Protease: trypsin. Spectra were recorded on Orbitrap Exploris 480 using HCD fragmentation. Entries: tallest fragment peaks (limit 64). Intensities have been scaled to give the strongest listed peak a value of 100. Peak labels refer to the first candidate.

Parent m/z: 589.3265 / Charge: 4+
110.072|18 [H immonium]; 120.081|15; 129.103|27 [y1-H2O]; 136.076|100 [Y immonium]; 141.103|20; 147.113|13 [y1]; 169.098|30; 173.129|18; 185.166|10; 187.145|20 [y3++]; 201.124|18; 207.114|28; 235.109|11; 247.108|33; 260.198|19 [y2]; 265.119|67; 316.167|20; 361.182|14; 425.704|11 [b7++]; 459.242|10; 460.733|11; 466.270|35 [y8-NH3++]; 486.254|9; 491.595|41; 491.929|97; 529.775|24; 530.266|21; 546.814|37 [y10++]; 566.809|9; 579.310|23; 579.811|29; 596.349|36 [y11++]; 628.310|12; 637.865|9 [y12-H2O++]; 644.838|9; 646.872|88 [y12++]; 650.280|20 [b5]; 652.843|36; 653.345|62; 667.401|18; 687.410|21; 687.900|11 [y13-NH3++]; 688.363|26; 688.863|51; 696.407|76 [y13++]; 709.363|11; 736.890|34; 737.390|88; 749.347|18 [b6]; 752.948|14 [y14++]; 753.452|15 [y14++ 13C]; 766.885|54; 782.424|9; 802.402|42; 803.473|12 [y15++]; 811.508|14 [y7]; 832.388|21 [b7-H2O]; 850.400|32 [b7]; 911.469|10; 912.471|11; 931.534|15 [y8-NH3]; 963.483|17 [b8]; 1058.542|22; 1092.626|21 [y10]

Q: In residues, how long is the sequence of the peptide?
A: Number of residues: 21.

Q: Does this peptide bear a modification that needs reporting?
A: No, none.

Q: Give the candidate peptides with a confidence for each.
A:
1. YNKDEVTIVTVGSHTSLHILK (firm, 99%)

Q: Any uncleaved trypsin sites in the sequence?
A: Cleavage was missed after K3, for a total of 1.

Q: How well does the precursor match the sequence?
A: The calculated value is m/z 589.3233, and the resulting error is +5.4 ppm.

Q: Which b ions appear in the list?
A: b5, b6, b7 and b8.

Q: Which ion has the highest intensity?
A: The ion observed at m/z 136.076 is Y immonium. It represents the immonium ion of tyrosine.